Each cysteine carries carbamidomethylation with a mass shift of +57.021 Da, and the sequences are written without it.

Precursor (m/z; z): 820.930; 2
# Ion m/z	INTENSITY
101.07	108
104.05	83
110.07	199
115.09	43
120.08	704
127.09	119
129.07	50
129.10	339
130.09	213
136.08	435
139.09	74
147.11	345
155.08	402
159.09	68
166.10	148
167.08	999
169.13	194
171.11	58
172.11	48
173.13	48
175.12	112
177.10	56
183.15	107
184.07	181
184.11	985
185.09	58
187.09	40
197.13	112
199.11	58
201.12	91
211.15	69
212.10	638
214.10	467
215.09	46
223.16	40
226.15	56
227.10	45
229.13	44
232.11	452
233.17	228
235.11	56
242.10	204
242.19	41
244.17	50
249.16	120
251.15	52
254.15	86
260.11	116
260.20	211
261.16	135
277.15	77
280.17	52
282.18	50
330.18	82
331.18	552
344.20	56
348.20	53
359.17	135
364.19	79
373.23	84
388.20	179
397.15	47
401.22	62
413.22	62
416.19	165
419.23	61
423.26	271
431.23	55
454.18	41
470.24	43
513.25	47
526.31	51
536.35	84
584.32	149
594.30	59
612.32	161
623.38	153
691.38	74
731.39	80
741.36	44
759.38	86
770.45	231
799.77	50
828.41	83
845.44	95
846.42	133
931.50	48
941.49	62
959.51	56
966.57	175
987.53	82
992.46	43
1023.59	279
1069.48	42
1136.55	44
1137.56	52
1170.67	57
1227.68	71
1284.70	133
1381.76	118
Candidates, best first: {"QMPGGFGPVFSIYLK": "99%"}
PTMs: none
Chemical formula: C79H117N17O19S
Theoretical neutral mass: 1639.8432 Da
Backbone bonds with an ion: 12 of 14
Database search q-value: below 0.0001
Organism: Neurospora crassa
Neutral mass: 1639.845 Da
Residues whose order the peaks leave open: Q1-M2, P8-V9
Identified fragments:
101.07	a(1)
104.05	M immonium
120.08	F immonium
129.10	y(1)-H2O
130.09	y(1)-NH3
136.08	Y immonium
147.11	y(1)
212.10	internal-PGG
232.11	a(2)
242.10	b(2)-H2O
242.19	y(2)-H2O
254.15	internal-GPV
260.11	b(2)
260.20	y(2)
330.18	internal-FSI-H2O
344.20	internal-PVF
348.20	internal-FSI
359.17	internal-PGGF
364.19	internal-SIY
397.15	b(4)-NH3
401.22	internal-FGPV
416.19	internal-PGGFG
423.26	y(3)
431.23	internal-PVFS
454.18	b(5)-NH3
513.25	internal-PGGFGP
536.35	y(4)
623.38	y(5)
691.38	y(13)^2
770.45	y(6)
966.57	y(8)
1023.59	y(9)
1170.67	y(10)
1227.68	y(11)
1284.70	y(12)
1381.76	y(13)

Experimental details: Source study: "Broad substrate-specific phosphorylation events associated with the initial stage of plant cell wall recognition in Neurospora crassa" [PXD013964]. The sample material stems from Neurospora crassa. Sample details: strain: FGSC 2489; genotype: wild type; medium: Vogel's salts, pre-grown on 2% sucrose; treatment: cellobiose; dose: 0.5%; time: 2 minute. Digestion: trypsin. The mass spectrometer was Q Exactive.